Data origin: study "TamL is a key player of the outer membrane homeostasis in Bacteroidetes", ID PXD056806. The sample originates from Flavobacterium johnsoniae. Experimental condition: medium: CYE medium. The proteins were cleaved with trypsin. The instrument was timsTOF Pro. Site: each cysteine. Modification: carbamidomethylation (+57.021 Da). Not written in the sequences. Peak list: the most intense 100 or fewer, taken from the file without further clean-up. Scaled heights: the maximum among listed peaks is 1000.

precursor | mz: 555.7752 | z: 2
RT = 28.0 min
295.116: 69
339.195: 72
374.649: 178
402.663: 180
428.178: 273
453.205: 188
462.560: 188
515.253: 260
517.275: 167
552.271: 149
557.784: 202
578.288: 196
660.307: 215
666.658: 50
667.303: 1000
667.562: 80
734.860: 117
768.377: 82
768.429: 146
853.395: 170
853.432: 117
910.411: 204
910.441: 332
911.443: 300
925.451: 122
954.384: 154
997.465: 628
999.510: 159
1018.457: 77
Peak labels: 667.303 is y5, 997.465 is y9, 910.441 is y8, 911.443 is y8 M+1, 453.205 is y3, 853.395 is y7, 552.271 is y4
Assignment: ISGSVDVYDR
Probability: 0.99
Runners-up: nothing close
Modifications: none; Calculated mass: 1109.5353 Da; Bond coverage: 6 of 9; Order not fixed by the main ion series: S4-V5, Y8-R10